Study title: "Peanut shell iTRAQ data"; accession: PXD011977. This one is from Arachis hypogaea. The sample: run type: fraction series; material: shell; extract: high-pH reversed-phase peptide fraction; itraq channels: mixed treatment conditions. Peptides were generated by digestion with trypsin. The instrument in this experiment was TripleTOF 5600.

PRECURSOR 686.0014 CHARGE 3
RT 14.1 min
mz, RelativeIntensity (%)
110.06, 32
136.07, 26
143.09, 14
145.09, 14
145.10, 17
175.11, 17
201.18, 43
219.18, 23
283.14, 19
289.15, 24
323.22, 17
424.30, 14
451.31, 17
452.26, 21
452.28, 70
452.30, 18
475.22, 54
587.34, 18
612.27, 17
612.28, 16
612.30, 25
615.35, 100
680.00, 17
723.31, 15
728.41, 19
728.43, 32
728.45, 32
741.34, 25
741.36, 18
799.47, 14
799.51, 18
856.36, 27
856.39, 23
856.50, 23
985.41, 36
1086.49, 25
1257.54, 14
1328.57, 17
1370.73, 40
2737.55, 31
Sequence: (itraq8)-FYIAGNTEDEHGEGGR
Estimated confidence: 99%
Mods: an iTRAQ 8-plex tag on the N-terminus | Chemical formula: C81[13C]7H130N25[15N]O31 | Share of listed intensity explained: 46% | Bonds covered: 11 of 15
Ions assigned: b2+ at 615.35 | b1+ at 452.28 | y5+ at 475.22 | y9+ at 985.41 | b3+ at 728.43 | y8+ at 856.36 | y7+ at 741.34 | b5+ at 856.50 | a2+ at 587.34 | y13+ at 1328.57 | precursor-H2O+++ at 680.00 | y6+ at 612.28 | y7-H2O+ at 723.31 | b4+ at 799.47 | y3++ at 145.09